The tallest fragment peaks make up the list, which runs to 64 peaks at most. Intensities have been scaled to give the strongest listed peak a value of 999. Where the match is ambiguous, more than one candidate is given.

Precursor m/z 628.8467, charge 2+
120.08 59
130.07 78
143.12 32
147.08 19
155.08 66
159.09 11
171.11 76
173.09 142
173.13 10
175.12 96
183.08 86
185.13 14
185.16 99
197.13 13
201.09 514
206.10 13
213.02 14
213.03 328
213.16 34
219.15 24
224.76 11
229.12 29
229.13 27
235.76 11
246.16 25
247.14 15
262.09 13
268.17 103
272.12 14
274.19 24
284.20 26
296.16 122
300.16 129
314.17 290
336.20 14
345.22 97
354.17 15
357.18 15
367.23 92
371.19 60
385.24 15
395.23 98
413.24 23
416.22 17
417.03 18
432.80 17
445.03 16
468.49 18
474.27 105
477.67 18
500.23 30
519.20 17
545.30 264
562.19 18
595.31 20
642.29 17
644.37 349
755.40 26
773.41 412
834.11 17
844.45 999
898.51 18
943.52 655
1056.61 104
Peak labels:
844.45 → y8
943.52 → y9
201.09 → b2
773.41 → y7
644.37 → y6
314.17 → b3
545.30 → y5
173.09 → a2
300.16 → internal VAE
296.16 → b3-H2O
474.27 → y4
1056.61 → y10
185.16 → internal IV-CO
395.23 → b4-H2O
345.22 → y3
175.12 → y1
183.08 → b2-H2O
171.11 → internal VA
371.19 → internal AEVA
213.16 → internal IV
143.12 → internal VA-CO
229.12 → internal EV
229.13 → y2-NH3
755.40 → y7-H2O
284.20 → internal AIV
246.16 → y2
413.24 → b4
595.31 → b6-H2O
385.24 → a4
185.13 → internal AI
Peptide call: EAIVAEVAEVAR (prob. 0.99)
Molecular formula: C54H93N15O19
Protein's organism: Candidatus Thiodictyon

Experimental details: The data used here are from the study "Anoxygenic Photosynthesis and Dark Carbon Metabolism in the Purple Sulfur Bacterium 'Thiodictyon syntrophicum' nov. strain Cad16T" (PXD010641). Biological source: Candidatus Thiodictyon syntrophicum str. Cad16. Conditions of this sample: strain: Cad16T; genome: GCA_002813775.1; material: cells from in situ dialysis bag culture; medium: autotrophic Pfennig's medium II; setting: Lake Cadagno chemocline, in situ. The peptides come from proteins digested with trypsin. The measurements used Q Exactive as the mass spectrometer and HCD for fragmentation.